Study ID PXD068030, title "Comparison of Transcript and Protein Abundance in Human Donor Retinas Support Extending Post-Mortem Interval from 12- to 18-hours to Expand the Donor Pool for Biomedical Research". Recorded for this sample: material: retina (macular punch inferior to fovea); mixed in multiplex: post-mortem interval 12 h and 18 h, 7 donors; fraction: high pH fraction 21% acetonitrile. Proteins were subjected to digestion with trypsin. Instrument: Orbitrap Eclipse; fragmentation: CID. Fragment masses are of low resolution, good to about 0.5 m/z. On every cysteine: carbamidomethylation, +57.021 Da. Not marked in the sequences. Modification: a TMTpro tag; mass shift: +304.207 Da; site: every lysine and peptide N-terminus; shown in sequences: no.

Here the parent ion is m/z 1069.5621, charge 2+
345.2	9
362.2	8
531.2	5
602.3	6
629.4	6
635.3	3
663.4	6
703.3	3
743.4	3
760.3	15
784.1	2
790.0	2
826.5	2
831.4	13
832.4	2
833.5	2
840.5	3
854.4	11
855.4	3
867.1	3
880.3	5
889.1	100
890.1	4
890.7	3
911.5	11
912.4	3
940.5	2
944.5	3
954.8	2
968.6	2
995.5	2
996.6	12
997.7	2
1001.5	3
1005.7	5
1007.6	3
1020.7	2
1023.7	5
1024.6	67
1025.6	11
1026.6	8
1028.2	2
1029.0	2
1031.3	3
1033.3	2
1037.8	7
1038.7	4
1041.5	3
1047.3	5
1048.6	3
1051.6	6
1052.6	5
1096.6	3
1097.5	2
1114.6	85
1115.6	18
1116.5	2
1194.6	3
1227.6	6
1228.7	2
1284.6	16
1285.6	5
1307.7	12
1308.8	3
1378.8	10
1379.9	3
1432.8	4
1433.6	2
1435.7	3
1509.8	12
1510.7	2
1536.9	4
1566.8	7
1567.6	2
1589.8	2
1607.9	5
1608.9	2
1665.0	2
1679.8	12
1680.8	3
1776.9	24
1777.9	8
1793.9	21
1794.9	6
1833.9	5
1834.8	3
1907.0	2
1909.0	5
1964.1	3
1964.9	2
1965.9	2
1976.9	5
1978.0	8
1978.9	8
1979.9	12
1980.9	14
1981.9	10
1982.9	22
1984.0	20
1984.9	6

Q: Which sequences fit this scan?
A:
- GPP[Oxidation]GPQGLP[Oxidation]GLAGTAGEP[Oxidation]GR | 0.90

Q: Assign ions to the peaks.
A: 345.2 (y(3)); 362.2 (b(1)); 531.2 (y(5)); 602.3 (y(6)); 629.4 (b(4)); 703.3 (y(7)); 743.4 (y(8)-NH3); 760.3 (y(8)); 826.5 (a(6)); 831.4 (y(9)); 832.4 (y(9)+i); 840.5 (y(18)^2); 854.4 (b(6)); 855.4 (b(6)+i); 889.1 (y(19)^2); 911.5 (b(7)); 912.4 (b(7)+i); 944.5 (y(10)); 996.6 (a(8)); 1001.5 (y(11)); 1007.6 (b(8)-NH3); 1024.6 (b(8)); 1025.6 (b(8)+i); 1096.6 (y(12)-H2O); 1114.6 (y(12)); 1115.6 (y(12)+i); 1194.6 (b(10)); 1227.6 (y(13)); 1228.7 (y(13)+i); 1284.6 (y(14)); 1285.6 (y(14)+i); 1307.7 (b(11)); 1308.8 (b(11)+i); 1378.8 (b(12)); 1379.9 (b(12)+i); 1435.7 (b(13)); 1509.8 (y(16)); 1510.7 (y(16)+i); 1536.9 (b(14)); 1566.8 (y(17)); 1567.6 (y(17)+i); 1589.8 (b(15)-H2O); 1607.9 (b(15)); 1608.9 (b(15)+i); 1665.0 (b(16)); 1679.8 (y(18)); 1680.8 (y(18)+i); 1776.9 (y(19)); 1777.9 (y(19)+i); 1793.9 (b(17)); 1794.9 (b(17)+i); 1907.0 (b(18)); 1964.1 (b(19)); 1964.9 (b(19)+i)

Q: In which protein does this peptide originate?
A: Collagen alpha-1(III) chain (COL3A1, P02461), residues 993 to 1012.